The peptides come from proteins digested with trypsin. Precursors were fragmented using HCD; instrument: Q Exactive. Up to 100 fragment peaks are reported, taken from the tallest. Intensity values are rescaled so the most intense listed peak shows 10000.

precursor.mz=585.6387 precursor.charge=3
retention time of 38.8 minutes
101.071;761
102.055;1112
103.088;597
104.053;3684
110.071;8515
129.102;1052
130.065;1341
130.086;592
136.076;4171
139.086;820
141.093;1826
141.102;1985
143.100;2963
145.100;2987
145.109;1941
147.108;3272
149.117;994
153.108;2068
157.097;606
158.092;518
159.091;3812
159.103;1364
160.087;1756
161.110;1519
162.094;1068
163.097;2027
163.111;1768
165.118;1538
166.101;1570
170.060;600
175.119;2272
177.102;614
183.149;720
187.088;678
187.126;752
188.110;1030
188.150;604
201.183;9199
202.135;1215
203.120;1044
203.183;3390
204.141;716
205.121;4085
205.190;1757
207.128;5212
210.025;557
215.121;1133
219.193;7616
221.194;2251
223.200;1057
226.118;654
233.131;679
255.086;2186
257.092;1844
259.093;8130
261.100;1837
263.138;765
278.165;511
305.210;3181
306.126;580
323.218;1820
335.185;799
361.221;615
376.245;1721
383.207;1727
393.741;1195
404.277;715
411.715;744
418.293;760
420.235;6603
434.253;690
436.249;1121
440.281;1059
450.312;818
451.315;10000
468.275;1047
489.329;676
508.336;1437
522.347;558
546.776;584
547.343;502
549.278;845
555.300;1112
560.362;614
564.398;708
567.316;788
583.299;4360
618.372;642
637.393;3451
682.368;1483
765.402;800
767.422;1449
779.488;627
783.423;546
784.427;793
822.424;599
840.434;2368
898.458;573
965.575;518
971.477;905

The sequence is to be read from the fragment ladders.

For the precursor at m/z 585.6387 in charge state 3+, the neutral mass is 1753.894 Da.

y series, read from the C-terminus, starting from water plus a proton (19.018):
y1 451.315: +432.297 = K(+304.21)
y2 637.393: +186.078 = W
y3 784.427: +147.034 = M(+15.99)
Remaining mass between the last y ion and MH+: 970.47 = a gap (residues unknown)

b ladder, read from the N-terminal end, beginning with a proton (1.007):
b1 420.235: +419.228 = D with the terminal +304.21
b2 583.299: +163.064 = Y
b3 682.368: +99.069 = V
b5 840.434: +158.066 = possibly A + S, or G + T
b6 971.477: +131.043 = M
MH+ less water exceeds the last b ion by 765.41, corresponding to a gap (residues unknown)

Sequence with mass gaps: (+304.21)-DYV[158.066]MM(+15.99)WK(+304.21).

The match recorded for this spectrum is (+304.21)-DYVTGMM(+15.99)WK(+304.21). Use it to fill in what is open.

158.066 = TG (calculated 158.069)
Total: 1753.899 Da calculated, 1753.894 Da from the precursor.

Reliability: 0.98
Assigned peaks:
immonium M 104.053
immonium Y 136.076
immonium W 159.091
tag ion 305.210
b1 420.235
y1 451.315
a2 555.300
b2 583.299
y2 637.393
b3 682.368
b4-H2O 765.402
y3 784.427
b5-H2O 822.424
b5 840.434
b6 971.477